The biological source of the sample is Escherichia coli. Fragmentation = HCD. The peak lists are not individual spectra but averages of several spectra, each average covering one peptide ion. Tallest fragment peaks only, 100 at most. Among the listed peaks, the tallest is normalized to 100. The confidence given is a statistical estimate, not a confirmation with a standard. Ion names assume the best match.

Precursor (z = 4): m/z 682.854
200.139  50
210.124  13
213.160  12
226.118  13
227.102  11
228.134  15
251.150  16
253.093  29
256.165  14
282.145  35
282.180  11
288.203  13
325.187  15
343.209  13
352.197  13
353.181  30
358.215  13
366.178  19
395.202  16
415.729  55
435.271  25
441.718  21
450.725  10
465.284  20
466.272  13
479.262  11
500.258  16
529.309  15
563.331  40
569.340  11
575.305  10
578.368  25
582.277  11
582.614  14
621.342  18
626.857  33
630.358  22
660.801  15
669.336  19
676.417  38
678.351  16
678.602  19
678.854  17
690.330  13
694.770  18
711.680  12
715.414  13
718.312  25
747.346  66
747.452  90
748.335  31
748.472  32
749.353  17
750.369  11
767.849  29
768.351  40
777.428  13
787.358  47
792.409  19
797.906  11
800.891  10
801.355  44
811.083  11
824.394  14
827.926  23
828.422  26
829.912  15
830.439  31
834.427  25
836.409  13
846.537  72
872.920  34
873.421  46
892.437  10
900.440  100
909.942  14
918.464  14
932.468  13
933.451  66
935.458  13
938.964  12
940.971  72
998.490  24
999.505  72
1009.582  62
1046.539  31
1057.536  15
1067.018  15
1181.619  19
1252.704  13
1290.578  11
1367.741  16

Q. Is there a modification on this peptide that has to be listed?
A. Reportable modification: yes; deamidation on N14.

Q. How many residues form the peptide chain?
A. It contains 24 residues.

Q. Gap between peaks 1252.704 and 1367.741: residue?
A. With a residue mass of 115.027, asparagine (N) with deamidation matches the gap of 115.037.

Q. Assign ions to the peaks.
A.
m/z 288.203: y2
m/z 435.271: y3
m/z 563.331: y4
m/z 676.417: y5
m/z 747.452: y6
m/z 1009.582: y8
m/z 569.340: y9++
m/z 1252.704: y10
m/z 626.857: y10++
m/z 1367.741: y11
m/z 792.409: y13++
m/z 827.926: y14++
m/z 892.437: y15++
m/z 940.971: y16++
m/z 998.490: y17++
m/z 1067.018: y18++
m/z 711.680: y18+++
m/z 834.427: y22+++
m/z 228.134: b2
m/z 932.468: y16-NH3++
m/z 210.124: b2-H2O
m/z 282.145: b3-NH3
m/z 352.197: b4-H2O
m/z 353.181: b4-NH3
m/z 465.284: b5-H2O
m/z 578.368: b6-H2O
m/z 358.215: b7-H2O++
m/z 415.729: b8-H2O++
m/z 1057.536: b10-NH3
m/z 787.358: b15-H2O++
m/z 200.139: a2
m/z 678.351: precursor-H2O++++
m/z 678.602: precursor-NH3++++
m/z 227.102: int PE
m/z 251.150: int LH
m/z 253.093: int HD
m/z 256.165: int AAI
m/z 366.178: int LHD
m/z 479.262: int ILHD
m/z 678.854: precursor-NH3++++ iso1
m/z 828.422: y14++ iso1

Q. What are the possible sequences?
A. QVAAILHDPEASEN[+0.9840]DKYVALQFLR (99%)

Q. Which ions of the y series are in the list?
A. y2, y3, y4, y5, y6, y8, y9, y10, y11, y13, y14, y15, y16, y17, y18 and y22.